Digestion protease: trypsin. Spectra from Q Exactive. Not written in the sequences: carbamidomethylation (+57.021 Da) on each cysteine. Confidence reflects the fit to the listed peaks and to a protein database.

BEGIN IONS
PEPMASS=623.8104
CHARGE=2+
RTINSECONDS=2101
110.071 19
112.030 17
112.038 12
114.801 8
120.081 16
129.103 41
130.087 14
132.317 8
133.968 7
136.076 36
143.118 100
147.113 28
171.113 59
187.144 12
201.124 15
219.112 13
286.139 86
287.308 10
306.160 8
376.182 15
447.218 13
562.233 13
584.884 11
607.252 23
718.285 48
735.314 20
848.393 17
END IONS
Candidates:
- AVDLIQCAGGDK - confident
Mods: only the fixed ones
Theoretical neutral mass: 1245.6023 Da
Precursor mass error: +3.1 ppm
Protein match: Arginine deiminase (arcA, S6A2A1)
Location: 329-340
Stretches of unproven order: A1-V2, G9-D11
Annotation: {"a2": 143.118, "b3": 286.139, "b2": 171.113, "y7-NH3": 718.285, "y1-H2O": 129.103, "y1": 147.113, "y6": 607.252, "y7": 735.314, "y8": 848.393, "y4": 376.182, "y1-NH3": 130.087, "y5": 447.218}